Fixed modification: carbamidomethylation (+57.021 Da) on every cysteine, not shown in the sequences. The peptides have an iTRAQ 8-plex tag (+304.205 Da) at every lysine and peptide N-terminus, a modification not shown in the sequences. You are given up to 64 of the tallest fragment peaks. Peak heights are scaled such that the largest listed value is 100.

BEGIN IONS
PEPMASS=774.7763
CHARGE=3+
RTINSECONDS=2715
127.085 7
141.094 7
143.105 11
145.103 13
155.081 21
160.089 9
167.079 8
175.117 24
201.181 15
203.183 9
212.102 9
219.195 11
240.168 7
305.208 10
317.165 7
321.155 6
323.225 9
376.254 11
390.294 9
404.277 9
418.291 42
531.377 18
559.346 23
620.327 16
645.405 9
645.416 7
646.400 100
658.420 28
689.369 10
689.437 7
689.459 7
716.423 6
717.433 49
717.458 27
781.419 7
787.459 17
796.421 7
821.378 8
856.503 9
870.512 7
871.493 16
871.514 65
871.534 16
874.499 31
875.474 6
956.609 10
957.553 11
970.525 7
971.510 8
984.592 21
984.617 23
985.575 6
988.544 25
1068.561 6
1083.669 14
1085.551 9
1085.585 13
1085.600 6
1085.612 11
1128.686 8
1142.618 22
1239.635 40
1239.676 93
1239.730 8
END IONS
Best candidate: LLDAPGIVPGPNSEVGTILR
P(correct): 99%
Chemical formula: C97[13C]7H176N27[15N]O31 | Calculated monoisotopic mass: 2321.3262 Da | Precursor error: -8.2 ppm | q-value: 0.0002 | Protein match: Guanine nucleotide-binding protein-like 3-like protein (Gnl3l, Q6PGG6) | Residues: 295-314 | Species: Mus musculus | Measured neutral mass: 2321.307 Da
Peak labels: [(175.12, "y1 +R"), (559.35, "y5"), (658.42, "y6 +V"), (787.46, "y7 +E"), (874.50, "y8 +S"), (988.54, "y9 +N"), (1085.60, "y10 +P"), (1142.62, "y11 +G"), (1239.68, "y12 +P"), (620.33, "y12(2+)"), (418.29, "b1 +L"), (531.38, "b2 +L"), (646.40, "b3 +D"), (717.43, "b4 +A"), (871.51, "b6 +PG"), (984.59, "b7 +I"), (1083.67, "b8 +V"), (856.50, "y8-H2O"), (970.53, "y9-H2O"), (971.51, "y9-NH3"), (1068.56, "y10-NH3"), (390.29, "a1"), (127.09, "internal PG-CO"), (155.08, "internal PG"), (212.10, "internal PN"), (305.21, "intact tag")]

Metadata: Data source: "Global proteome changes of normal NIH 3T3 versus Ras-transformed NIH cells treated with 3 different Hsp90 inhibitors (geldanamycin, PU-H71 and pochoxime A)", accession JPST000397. The specimen is from Mus musculus. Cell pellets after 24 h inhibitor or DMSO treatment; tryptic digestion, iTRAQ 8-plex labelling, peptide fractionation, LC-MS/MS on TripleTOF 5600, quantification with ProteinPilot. Sample conditions: material: cultured fibroblast cells; time: 24 h treatment; medium: DMEM with 10% fetal bovine serum; mixed in run: normal NIH-3T3 and Ras-transformed NIH-3T3 cells treated with vehicle (DMSO), geldanamycin, PU-H71 or pochoxime A. The proteins were cleaved with trypsin. Data acquired on TripleTOF 5600.